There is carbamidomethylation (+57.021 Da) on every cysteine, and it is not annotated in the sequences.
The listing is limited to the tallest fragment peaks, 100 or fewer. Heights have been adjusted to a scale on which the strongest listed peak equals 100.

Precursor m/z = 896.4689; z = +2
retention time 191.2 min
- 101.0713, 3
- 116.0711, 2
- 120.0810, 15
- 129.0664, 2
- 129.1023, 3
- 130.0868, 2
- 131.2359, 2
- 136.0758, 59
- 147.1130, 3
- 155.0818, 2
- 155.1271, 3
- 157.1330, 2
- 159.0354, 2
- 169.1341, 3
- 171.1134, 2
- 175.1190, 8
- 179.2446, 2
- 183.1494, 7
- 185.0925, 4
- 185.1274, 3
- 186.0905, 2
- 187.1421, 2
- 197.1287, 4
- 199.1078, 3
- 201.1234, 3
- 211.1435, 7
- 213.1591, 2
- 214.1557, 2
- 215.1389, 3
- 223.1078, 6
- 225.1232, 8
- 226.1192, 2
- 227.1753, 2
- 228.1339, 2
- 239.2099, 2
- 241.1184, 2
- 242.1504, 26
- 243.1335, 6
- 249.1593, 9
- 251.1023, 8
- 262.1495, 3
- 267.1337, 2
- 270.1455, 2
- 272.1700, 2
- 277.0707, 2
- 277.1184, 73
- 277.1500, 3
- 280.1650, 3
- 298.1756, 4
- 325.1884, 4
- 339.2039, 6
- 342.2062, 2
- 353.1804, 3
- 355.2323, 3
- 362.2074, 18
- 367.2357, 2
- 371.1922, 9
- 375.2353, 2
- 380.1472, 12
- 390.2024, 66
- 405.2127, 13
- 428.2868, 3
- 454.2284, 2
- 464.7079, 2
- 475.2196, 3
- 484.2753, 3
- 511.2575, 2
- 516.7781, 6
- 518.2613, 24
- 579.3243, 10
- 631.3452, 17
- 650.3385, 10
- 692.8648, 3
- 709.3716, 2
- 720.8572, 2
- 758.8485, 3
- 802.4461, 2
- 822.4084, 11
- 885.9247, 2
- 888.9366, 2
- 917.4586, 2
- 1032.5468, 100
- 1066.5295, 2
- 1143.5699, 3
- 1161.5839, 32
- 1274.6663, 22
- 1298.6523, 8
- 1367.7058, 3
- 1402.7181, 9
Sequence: (+42.01)-AYIQLEPLNEGFLSR
Probability: 0.99
Mods: acetylation on the N-terminus | Precursor mass error: +1.6 ppm | Share of listed intensity explained: 76% | Bond coverage: 10 of 14 | Source protein: Synaptotagmin-17 (SYT17, Q9BSW7) | Organism: Homo sapiens | Residues whose order the peaks leave open: A1-Y2, P7-L8, N9-E10, G11-F12
Fragment ions: {"101.0713": "immonium Q", "120.0810": "immonium F", "136.0758": "immonium Y", "175.1190": "y1", "183.1494": "int(PL-CO)", "201.1234": "int(LS)", "211.1435": "int(PL)", "214.1557": "int(IQ-CO)", "215.1389": "int(LE-CO)", "225.1232": "int(LE-H2O)", "228.1339": "int(LN)", "242.1504": "int(IQ)", "243.1335": "int(LE)", "262.1495": "y2", "277.1184": "b2", "325.1884": "int(PLN)", "353.1804": "int(QLE-H2O)", "355.2323": "int(IQL)", "362.2074": "a3", "371.1922": "int(QLE)", "375.2353": "y3", "390.2024": "b3", "405.2127": "int(YIQ)", "454.2284": "int(EPLN)", "484.2753": "int(IQLE)", "516.7781": "y9++", "518.2613": "b4", "579.3243": "y5", "631.3452": "b5", "692.8648": "y12-H2O++", "822.4084": "y7", "1032.5468": "y9", "1143.5699": "y10-H2O", "1161.5839": "y10", "1274.6663": "y11"}

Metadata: Source organism: Homo sapiens. Proteins were digested with trypsin. Tandem mass spectra were obtained by HCD.